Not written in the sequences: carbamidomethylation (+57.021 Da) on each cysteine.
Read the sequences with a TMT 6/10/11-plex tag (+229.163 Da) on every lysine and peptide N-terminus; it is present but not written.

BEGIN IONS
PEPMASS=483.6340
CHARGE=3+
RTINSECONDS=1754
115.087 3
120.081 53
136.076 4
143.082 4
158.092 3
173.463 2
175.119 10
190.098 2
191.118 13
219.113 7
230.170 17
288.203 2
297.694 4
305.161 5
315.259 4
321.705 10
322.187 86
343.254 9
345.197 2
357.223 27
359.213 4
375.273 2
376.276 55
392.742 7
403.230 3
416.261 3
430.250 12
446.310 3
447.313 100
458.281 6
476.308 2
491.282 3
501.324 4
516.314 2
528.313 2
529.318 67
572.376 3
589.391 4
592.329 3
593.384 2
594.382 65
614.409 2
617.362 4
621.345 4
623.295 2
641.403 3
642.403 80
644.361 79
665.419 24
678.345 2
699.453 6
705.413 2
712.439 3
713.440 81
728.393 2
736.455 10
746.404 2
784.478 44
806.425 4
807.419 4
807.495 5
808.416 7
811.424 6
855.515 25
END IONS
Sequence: EAVIAAAFAK, 99%
Modified residues: only the fixed ones
Calculated mass: 1447.8804 Da
Mass error: -0.2 ppm
Bond coverage: 9 of 9
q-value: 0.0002
From protein: Calcyphosin (CAPS, Q13938)
Residues: 181-190
Taxon: Homo sapiens
Precursor neutral mass: 1447.880 Da
Assigned peaks:
- int. AA-28, 115.087
- immonium F, 120.081
- int. AA, 143.082
- int. AF-28, 191.118
- int. AF, 219.113
- cleaved tag, 230.170
- y3(2+), 297.694
- b1, 359.213
- y1, 376.276
- b2, 430.250
- y2, 447.313
- a3, 501.324
- b3, 529.318
- y3, 594.382
- a4, 614.409
- b4, 642.403
- y4, 665.419
- b5, 713.440
- y5, 736.455
- b6, 784.478
- y6, 807.495
- b7, 855.515

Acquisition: Organism(s): Homo sapiens. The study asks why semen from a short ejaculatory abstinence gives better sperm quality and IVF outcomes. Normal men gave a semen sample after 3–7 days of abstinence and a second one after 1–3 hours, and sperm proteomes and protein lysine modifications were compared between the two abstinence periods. Recorded for this sample: material: sperm from semen; clinical group: normal. The protein sample was treated with trypsin for digestion. Precursors were fragmented using HCD; instrument: Orbitrap Fusion.